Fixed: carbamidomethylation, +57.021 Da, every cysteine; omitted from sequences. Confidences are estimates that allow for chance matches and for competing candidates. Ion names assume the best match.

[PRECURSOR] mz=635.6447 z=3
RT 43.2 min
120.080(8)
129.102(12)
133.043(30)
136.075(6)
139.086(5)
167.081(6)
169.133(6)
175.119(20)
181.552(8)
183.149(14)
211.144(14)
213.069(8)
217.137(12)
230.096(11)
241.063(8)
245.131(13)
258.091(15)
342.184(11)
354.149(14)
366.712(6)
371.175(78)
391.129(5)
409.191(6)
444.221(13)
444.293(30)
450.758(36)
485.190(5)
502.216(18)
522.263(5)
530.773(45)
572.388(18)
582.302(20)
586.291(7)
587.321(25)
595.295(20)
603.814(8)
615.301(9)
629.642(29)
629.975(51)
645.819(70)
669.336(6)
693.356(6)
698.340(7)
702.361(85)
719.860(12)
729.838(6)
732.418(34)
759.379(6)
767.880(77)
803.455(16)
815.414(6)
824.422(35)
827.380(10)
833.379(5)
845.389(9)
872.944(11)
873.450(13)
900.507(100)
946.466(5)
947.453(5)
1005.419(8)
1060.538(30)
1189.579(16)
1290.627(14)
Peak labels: a1+ (133.043); y1+ (175.119); internal PL-CO (183.149); internal PL (211.144); internal LM-CO (217.137); a2+ (230.096); internal LM (245.131); b2+ (258.091); internal PLM (342.184); y6++ (366.712); b3+ (371.175); internal TEC (391.129); y4+ (444.293); y8++ (450.758); b4+ (502.216); y9-NH3++ (522.263); y9++ (530.773); y5+ (572.388); y15+++ (582.302); y10-H2O++ (586.291); y10++ (595.295); b5+ (615.301); parent-H2O+++ (629.642); parent-NH3+++ (629.975); y11++ (645.819); y12-H2O++ (693.356); b6-H2O+ (698.340); y12++ (702.361); y6+ (732.418); y13++ (767.880); y7+ (803.455); y14-H2O++ (815.414); y14++ (824.422); b7-H2O+ (827.380); b7+ (845.389); y15++ (872.944); y15++ iso1 (873.450); y8+ (900.507); b8+ (1005.419); y9+ (1060.538); y10+ (1189.579); y11+ (1290.627)
ID: CPLMLTECPACKGLVR - 0.99
PTMs: only the fixed ones
Molecular formula: C79H137N23O23S4
Precursor mass error: -0.9 ppm
Explained intensity: 85%
From protein: TNF receptor-associated factor 2 (TRAF2, Q12933)
Position in protein: 129-144
Protein's organism: Homo sapiens

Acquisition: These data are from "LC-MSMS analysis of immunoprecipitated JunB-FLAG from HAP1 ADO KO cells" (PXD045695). The origin of the sample is Homo sapiens. The sample: strain: HAP1; material: cells; genotype: ADO knockout, transfected with JUNB-FLAG plasmid; health: chronic myelogenous leukemia derived cell line; treatment: non-targeting control siRNA; dose: 25 nM siRNA; medium: IMDM; extract: JUNB-FLAG immunoprecipitation (Flag-Trap), Arg-C digest. How were the spectra acquired? On Orbitrap Eclipse, using HCD.